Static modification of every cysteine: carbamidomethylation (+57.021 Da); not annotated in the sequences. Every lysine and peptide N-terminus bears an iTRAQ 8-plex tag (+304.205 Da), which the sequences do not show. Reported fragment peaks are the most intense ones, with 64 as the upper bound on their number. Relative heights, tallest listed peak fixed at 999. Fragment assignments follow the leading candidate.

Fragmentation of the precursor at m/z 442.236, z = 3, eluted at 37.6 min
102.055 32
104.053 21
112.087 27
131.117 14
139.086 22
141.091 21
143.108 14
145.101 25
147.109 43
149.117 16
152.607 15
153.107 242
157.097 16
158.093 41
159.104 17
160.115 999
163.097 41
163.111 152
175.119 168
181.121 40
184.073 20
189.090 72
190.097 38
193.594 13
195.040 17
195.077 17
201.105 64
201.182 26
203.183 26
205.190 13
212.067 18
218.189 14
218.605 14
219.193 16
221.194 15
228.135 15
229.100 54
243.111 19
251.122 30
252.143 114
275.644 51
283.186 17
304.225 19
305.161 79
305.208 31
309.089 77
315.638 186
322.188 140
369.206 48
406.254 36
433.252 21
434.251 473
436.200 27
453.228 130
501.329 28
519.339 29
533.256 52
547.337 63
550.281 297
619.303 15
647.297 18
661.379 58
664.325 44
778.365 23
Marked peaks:
175.119: y1
322.188: y2
453.228: y3
550.281: y4
275.644: y4^2+
664.325: y5
778.365: y6
434.251: b1
547.337: b2
661.379: b3
158.093: y1-NH3
305.161: y2-NH3
436.200: y3-NH3
218.605: y3-NH3^2+
533.256: y4-NH3
647.297: y5-NH3
519.339: a2
102.055: imm E
104.053: imm M
112.087: imm R-NH3
Likeliest peptide: EINNPMFR
Posterior probability: 99%
PTMs: only the fixed ones; Formula: C51[13C]7H93N16[15N]O16S; Calculated mass: 1323.6912 Da; Matched intensity: 39%; Backbone bonds with an ion: 7 of 7; Measured neutral mass: 1323.686 Da

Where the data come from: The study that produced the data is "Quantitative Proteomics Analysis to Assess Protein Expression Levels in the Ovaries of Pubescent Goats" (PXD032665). Source organism: Capra hircus. Proteins were digested with trypsin. The spectra were recorded on Q Exactive HF.